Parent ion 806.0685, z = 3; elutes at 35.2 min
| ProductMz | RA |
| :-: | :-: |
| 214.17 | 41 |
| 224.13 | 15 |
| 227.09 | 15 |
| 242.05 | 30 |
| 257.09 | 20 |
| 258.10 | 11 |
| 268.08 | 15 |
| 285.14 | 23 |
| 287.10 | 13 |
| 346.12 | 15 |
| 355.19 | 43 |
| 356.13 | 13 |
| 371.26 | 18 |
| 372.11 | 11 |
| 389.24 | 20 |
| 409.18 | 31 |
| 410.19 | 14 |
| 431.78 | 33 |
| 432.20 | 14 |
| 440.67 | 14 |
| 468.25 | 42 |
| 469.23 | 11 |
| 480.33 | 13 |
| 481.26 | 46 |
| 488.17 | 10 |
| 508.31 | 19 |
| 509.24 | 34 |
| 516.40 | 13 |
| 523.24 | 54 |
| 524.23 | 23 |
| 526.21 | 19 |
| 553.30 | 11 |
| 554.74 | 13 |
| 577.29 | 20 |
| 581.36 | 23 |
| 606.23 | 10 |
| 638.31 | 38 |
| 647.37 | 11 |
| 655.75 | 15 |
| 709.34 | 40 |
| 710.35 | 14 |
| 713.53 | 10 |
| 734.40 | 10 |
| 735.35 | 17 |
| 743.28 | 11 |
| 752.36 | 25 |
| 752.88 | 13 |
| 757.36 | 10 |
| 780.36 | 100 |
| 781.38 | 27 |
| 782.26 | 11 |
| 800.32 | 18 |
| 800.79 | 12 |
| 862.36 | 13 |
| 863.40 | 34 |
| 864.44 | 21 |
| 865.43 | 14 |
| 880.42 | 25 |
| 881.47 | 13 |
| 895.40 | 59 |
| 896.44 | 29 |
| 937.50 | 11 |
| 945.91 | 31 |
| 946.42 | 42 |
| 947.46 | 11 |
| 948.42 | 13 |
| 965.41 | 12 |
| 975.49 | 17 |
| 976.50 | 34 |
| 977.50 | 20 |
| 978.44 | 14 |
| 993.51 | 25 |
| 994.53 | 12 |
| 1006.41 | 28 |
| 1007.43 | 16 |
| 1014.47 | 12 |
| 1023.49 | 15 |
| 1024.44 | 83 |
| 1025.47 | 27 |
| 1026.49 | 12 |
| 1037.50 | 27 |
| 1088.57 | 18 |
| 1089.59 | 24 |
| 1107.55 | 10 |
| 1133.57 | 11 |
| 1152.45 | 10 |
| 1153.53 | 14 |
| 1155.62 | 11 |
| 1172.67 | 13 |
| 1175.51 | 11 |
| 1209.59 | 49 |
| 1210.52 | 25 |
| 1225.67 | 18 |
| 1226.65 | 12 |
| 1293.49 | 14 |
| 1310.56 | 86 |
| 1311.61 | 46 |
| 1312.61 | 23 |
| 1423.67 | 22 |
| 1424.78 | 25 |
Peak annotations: y3 = 409.18, y4 = 523.24, y5 = 638.31, y6 = 709.34, y6++ = 355.19, y7 = 780.36, y8 = 895.40, y9 = 1024.44, y10 = 1152.45, y11 = 1209.59, y12 = 1310.56, y12++ = 655.75, y13 = 1423.67, y17++ = 946.42, y18++ = 1014.47, b3 = 389.24, b4 = 526.21, b6 = 752.36, b7 = 880.42, b8 = 993.51, y9-H2O = 1006.41, b2-H2O = 224.13, b4-NH3 = 509.24, b6-H2O = 734.40, b6-NH3 = 735.35, b7-NH3 = 863.40, b8-H2O = 975.49, b8-NH3 = 976.50, b9-NH3 = 1089.59, a2 = 214.17, precursor-H2O+++ = 800.32, y4 isotope = 524.23, y6 isotope = 710.35, y7 isotope = 781.38, b7-NH3 isotope = 864.44, b7 isotope = 881.47, y8 isotope = 896.44, b8-NH3 isotope = 977.50, b8 isotope = 994.53, y9 isotope = 1025.47, y11 isotope = 1210.52, y12 isotope = 1311.61
Interpretation: QLFHPEQLITGKEDAAN(deam)NYAR
Assignment confidence: favoured
Other candidates: QLFHPEQLITGKEDAANN(deam)YAR - outside chance

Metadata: This one is from Homo sapiens. Streptavidin-agarose affinity purification of biotinylated proteins from one 15 cm dish; on-bead tryptic digestion; LC-MS/MS on LTQ Orbitrap with 45 or 60 min gradients; MaxQuant analysis. Recorded for this sample: strain: HEK293A; material: cells; genotype: co-transfected NTD-RRP1B and CTD-PP1g split TurboID; treatment: biotin labeling; time: 4 h biotin labeling; extract: streptavidin affinity purification, on-bead digestion. Proteolytic enzyme: trypsin. MS/MS on LTQ Orbitrap, fragmentation by HCD. Expect fragment mass errors of up to 0.5 m/z.